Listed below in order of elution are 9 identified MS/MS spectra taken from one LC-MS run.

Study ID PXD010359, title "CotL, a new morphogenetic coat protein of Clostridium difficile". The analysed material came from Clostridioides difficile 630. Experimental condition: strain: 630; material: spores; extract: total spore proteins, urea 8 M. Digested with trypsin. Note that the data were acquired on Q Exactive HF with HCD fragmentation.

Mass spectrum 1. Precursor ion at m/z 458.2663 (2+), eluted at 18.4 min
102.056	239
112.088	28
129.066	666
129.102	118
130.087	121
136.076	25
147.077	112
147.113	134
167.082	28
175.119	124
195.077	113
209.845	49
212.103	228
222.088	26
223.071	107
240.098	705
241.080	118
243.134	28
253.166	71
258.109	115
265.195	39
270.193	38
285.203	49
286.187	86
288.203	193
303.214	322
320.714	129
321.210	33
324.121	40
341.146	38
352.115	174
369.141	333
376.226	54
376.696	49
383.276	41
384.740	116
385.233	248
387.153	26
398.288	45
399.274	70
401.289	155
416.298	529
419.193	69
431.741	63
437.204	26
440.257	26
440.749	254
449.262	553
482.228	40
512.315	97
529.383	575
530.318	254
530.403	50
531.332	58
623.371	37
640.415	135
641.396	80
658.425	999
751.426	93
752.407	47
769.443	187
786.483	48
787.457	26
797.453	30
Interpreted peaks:
147.113 y1
303.214 y2
416.298 y3
529.383 y4
265.195 y4²⁺
658.425 y5
786.483 y6
258.109 b2
387.153 b3
129.102 y1-H2O
130.087 y1-NH3
285.203 y2-H2O
286.187 y2-NH3
398.288 y3-H2O
399.274 y3-NH3
640.415 y5-H2O
641.396 y5-NH3
320.714 y5-H2O²⁺
384.740 y6-H2O²⁺
385.233 y6-NH3²⁺
240.098 b2-H2O
241.080 b2-NH3
369.141 b3-H2O
482.228 b4-H2O
102.056 a1
449.262 parent-H2O²⁺
243.134 int EL
270.193 int LR
383.276 int LLR
112.088 imm. R-NH3
Proposed peptide: EQELLRK
Probability correct: 99%
Close rivals: nothing close
Monoisotopic mass: 914.5185 Da
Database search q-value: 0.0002
Order not fixed by the main ion series: none

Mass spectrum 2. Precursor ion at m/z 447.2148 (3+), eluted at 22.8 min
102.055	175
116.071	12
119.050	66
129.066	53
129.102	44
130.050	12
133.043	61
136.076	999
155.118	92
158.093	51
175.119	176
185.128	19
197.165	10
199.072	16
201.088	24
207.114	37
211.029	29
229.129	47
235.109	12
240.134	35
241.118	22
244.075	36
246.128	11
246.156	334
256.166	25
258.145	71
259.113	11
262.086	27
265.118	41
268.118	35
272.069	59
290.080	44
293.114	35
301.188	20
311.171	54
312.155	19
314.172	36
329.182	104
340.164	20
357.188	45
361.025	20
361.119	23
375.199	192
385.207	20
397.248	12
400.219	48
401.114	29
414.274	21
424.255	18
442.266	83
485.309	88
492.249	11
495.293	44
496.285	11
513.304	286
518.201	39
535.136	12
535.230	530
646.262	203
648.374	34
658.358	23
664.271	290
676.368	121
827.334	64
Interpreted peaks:
175.119 y1
246.156 y2
375.199 y3
535.230 y4
268.118 y4²⁺
664.271 y5
827.334 y6
258.145 b2
329.182 b3
442.266 b4
513.304 b5
676.368 b6
158.093 y1-NH3
229.129 y2-NH3
357.188 y3-H2O
518.201 y4-NH3
259.113 y4-H2O²⁺
646.262 y5-H2O
240.134 b2-H2O
241.118 b2-NH3
311.171 b3-H2O
312.155 b3-NH3
424.255 b4-H2O
495.293 b5-H2O
658.358 b6-H2O
301.188 a3
414.274 a4
485.309 a5
648.374 a6
185.128 int AL
201.088 int EA
207.114 int AY-CO
235.109 int AY
256.166 int ALA
262.086 int EC[+57.0215]-CO
265.118 int YE-CO
272.069 int EC[+57.0215]-H2O
290.080 int EC[+57.0215]
293.114 int YE
314.172 int EAL
361.119 int C[+57.0215]EA
385.207 int EALA
102.055 imm. E
133.043 imm. C(cam)
136.076 imm. Y
Proposed peptide: KEALAYEC[+57.0215]EAR
Probability correct: 99%
Close rivals: nothing close
Monoisotopic mass: 1338.6238 Da
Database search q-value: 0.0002
Order not fixed by the main ion series: K1-E2

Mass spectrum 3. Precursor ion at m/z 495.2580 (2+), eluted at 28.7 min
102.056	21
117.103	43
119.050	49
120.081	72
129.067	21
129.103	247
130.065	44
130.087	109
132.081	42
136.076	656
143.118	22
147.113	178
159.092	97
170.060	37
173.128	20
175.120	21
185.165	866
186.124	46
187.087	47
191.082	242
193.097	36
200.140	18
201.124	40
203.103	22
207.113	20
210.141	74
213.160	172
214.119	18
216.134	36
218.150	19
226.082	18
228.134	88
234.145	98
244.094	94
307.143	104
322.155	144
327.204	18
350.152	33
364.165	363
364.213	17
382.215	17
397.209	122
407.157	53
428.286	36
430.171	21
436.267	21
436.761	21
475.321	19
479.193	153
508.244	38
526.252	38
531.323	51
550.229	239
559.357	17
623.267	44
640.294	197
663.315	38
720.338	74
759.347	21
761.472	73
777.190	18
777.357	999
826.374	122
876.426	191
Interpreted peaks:
147.113 y1
307.143 y2
364.165 y3
479.193 y4
550.229 y5
663.315 y6
720.338 y7
777.357 y8
876.426 y9
213.160 b2
327.204 b4
129.103 y1-H2O
130.087 y1-NH3
759.347 y8-H2O
185.165 a2
214.119 int VGG
228.134 int GGI
244.094 int ADG
Proposed peptide: IVGGIADGC[+57.0215]K
Probability correct: 99%
Close rivals: nothing close
Monoisotopic mass: 988.5012 Da
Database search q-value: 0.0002
Order not fixed by the main ion series: none

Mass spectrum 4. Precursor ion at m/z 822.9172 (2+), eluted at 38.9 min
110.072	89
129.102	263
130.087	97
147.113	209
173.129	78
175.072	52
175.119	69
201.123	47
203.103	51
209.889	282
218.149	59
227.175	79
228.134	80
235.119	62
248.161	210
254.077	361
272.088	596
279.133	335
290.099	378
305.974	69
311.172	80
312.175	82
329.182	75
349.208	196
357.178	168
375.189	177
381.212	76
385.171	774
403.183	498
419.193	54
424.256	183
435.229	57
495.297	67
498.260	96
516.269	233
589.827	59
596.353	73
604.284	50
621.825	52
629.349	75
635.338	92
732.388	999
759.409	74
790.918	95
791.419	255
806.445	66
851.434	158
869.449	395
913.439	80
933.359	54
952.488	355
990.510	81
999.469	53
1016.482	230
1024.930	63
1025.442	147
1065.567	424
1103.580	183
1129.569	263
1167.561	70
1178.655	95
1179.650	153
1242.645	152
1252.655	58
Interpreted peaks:
147.113 y1
248.161 y2
349.208 y3
635.338 y6
732.388 y7
869.449 y8
435.229 y8²⁺
1016.482 y9
1129.569 y10
1242.645 y11
621.825 y11²⁺
290.099 b3
403.183 b4
516.269 b5
629.349 b6
913.439 b8
129.102 y1-H2O
130.087 y1-NH3
851.434 y8-H2O
952.488 y9-CH4SO
1065.567 y10-CH4SO
1178.655 y11-CH4SO
589.827 y11-CH4SO²⁺
272.088 b3-H2O
385.171 b4-H2O
498.260 b5-H2O
175.072 a2
375.189 a4
790.918 parent-CH4SO²⁺
173.129 int SI-CO
201.123 int SI
203.103 int TT
227.175 int II
235.119 int HP
110.072 imm. H
Proposed peptide: DSSIILM[+15.9949]HPTNATTK
Probability correct: 99%
Close rivals: nothing close
Monoisotopic mass: 1643.8189 Da
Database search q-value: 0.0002
Order not fixed by the main ion series: D1-S3, T10-A12

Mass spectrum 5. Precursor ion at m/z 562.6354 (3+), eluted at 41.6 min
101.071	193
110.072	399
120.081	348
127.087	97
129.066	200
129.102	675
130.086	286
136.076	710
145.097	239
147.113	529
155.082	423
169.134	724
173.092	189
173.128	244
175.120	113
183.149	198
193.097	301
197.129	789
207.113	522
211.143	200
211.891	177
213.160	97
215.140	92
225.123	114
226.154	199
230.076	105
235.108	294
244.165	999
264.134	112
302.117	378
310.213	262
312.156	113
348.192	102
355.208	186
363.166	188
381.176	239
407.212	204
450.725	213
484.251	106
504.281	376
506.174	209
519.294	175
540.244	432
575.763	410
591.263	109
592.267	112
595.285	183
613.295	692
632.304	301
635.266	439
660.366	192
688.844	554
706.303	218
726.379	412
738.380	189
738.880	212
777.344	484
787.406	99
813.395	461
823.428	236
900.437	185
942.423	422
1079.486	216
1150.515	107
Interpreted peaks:
175.120 y1
942.423 y7
1079.486 y8
540.244 y8²⁺
1150.515 y9
575.763 y9²⁺
632.304 y10²⁺
688.844 y11²⁺
738.380 y12²⁺
211.143 b2
310.213 b3
183.149 a2
110.072 imm. H
738.880 y12²⁺ isotope
Proposed peptide: LPVLIAHEC[+57.0215]NHNIR
Probability correct: 99%
Close rivals: nothing close
Monoisotopic mass: 1684.8831 Da
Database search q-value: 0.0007
Order not fixed by the main ion series: L1-P2, E8-I13

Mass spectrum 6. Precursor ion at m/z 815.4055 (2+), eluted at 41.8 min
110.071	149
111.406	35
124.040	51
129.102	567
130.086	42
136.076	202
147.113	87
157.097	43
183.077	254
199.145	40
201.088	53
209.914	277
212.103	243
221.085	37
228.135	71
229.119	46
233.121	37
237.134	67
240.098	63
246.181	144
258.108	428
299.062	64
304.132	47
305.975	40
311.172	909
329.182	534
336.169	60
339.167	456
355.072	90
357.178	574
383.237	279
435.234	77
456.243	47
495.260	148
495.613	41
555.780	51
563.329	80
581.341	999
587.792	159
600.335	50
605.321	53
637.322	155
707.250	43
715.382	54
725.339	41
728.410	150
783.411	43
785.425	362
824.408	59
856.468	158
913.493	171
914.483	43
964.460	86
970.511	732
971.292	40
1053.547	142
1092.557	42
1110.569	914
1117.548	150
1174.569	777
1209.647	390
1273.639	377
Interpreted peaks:
147.113 y1
246.181 y2
383.237 y3
581.341 y5
728.410 y6
785.425 y7
856.468 y8
913.493 y9
970.511 y10
1117.548 y11
1174.569 y12
587.792 y12²⁺
1273.639 y13
637.322 y13²⁺
201.088 b2
258.108 b3
357.178 b4
456.243 b5
129.102 y1-H2O
130.086 y1-NH3
563.329 y5-H2O
1053.547 y11-CH4SO
1110.569 y12-CH4SO
605.321 y13-CH4SO²⁺
183.077 b2-H2O
240.098 b3-H2O
339.167 b4-H2O
495.260 b6-H2O
329.182 a4
783.411 parent-CH4SO²⁺
157.097 int GV
199.145 int VV
228.135 int AGV
237.134 int HV
304.132 int VGM[+15.9949]
336.169 int PTH
435.234 int PTHV
110.071 imm. H
Proposed peptide: EAGVVGM[+15.9949]GGAGFPTHVK
Probability correct: 99%
Close rivals: nothing close
Monoisotopic mass: 1628.7981 Da
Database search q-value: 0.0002
Order not fixed by the main ion series: E1-A2, P13-T14

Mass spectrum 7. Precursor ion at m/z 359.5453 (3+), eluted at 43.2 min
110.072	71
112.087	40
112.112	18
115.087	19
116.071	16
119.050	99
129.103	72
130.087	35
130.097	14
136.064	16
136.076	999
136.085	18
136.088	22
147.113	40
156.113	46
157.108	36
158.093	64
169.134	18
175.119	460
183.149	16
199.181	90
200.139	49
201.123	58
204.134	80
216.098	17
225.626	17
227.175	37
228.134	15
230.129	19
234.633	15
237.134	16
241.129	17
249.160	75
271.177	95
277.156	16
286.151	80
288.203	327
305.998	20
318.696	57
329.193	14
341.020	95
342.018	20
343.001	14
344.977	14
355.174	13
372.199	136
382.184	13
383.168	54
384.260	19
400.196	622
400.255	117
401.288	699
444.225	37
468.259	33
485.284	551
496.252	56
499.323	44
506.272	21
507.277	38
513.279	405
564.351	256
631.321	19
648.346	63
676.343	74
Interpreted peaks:
175.119 y1
288.203 y2
401.288 y3
564.351 y4
286.151 b2
400.196 b3
513.279 b4
676.343 b5
157.108 y1-H2O
158.093 y1-NH3
271.177 y2-NH3
384.260 y3-NH3
382.184 b3-H2O
383.168 b3-NH3
496.252 b4-NH3
372.199 a3
485.284 a4
648.346 a5
199.181 int IL-CO
200.139 int NL-CO
227.175 int IL
228.134 int NL
249.160 int LY-CO
277.156 int LY
112.087 imm. R-NH3
136.076 imm. Y
Proposed peptide: RENLYILR
Probability correct: 99%
Close rivals: nothing close
Monoisotopic mass: 1075.6138 Da
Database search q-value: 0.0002
Order not fixed by the main ion series: R1-E2

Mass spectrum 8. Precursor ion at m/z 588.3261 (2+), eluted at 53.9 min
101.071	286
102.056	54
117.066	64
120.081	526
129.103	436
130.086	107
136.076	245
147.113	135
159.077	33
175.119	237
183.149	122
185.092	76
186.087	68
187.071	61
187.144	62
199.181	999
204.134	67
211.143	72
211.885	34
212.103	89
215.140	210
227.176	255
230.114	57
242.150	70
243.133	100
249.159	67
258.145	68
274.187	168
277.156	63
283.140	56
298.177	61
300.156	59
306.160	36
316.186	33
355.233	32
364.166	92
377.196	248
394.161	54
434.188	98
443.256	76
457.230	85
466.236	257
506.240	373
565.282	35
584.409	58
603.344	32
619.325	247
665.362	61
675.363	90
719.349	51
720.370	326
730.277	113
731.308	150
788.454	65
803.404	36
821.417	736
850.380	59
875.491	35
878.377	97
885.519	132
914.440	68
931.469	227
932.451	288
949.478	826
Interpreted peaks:
175.119 y1
306.160 y2
377.196 y3
506.240 y4
619.325 y5
720.370 y6
821.417 y7
949.478 y8
227.176 b2
355.233 b3
803.404 y7-H2O
931.469 y8-H2O
932.451 y8-NH3
466.236 y8-H2O²⁺
199.181 a2
187.144 int TI-CO
212.103 int QT-H2O
215.140 int TI
230.114 int QT
242.150 int IQ
243.133 int IE
298.177 int TTI-H2O
316.186 int TTI
101.071 imm. Q
102.056 imm. E
Proposed peptide: LIQTTIEAMR
Probability correct: 99%
Close rivals: nothing close
Monoisotopic mass: 1174.6380 Da
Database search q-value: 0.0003
Order not fixed by the main ion series: none

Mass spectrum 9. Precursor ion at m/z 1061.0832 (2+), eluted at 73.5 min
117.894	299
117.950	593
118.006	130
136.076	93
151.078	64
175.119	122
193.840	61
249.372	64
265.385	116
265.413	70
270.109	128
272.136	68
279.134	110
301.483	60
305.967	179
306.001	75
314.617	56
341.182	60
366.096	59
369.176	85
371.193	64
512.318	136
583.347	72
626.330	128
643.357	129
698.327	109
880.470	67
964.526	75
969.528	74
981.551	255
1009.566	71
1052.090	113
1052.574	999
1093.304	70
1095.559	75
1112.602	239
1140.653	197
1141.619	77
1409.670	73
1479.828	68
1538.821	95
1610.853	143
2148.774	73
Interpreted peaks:
175.119 y1
643.357 y6
981.551 y10
1112.602 y11
1538.821 y16
512.318 b4
583.347 b5
1009.566 b10
272.136 y2-NH3
626.330 y6-NH3
964.526 y10-NH3
1095.559 y11-NH3
1052.090 parent-H2O²⁺
1052.574 parent-NH3²⁺
Proposed peptide: RLIEANAAAVMPLGAPIGSNR
Probability correct: 90%
Close rivals: nothing close
Monoisotopic mass: 2120.1524 Da
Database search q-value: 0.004
Order not fixed by the main ion series: R1-E4, N6-V10, P12-A15, P16-N20